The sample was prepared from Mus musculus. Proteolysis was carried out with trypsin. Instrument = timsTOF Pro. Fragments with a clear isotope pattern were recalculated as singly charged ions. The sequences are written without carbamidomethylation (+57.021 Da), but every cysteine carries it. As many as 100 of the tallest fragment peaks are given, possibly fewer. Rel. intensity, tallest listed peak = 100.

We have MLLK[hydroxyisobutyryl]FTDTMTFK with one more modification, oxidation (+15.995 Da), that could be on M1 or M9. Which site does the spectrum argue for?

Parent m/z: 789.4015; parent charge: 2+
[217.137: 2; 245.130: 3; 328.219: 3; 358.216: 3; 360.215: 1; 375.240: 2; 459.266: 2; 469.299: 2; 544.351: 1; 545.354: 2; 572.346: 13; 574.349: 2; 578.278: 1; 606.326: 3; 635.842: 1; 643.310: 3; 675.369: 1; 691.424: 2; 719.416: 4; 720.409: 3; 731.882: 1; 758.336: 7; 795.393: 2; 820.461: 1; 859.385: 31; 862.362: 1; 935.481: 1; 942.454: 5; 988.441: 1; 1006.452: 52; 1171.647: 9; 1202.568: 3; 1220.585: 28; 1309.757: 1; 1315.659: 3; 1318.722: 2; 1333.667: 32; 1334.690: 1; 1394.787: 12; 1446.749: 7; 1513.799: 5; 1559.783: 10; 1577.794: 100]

The modification sits at M9, so the peptide is MLLK[hydroxyisobutyryl]FTDTM[Oxidation]TFK. Agreement with y7 at 859.385, y8 at 1006.452 and y10 at 1333.667 is found for M9 but not for M1.

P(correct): 0.90
Matched peaks:
  217.137 a2
  245.130 b2
  358.216 b3
  544.351 a4
  572.346 b4
  578.278 internal-K[hydroxyisobutyryl]FTD
  643.310 y5
  691.424 a5
  719.416 b5
  758.336 y6
  820.461 b6
  859.385 y7
  935.481 b7
  942.454 y8-CH4SO
  988.441 y8-H2O
  1006.452 y8
  1202.568 y9-H2O
  1220.585 y9
  1315.659 y10-H2O
  1333.667 y10
  1446.749 y11
  1577.794 precursor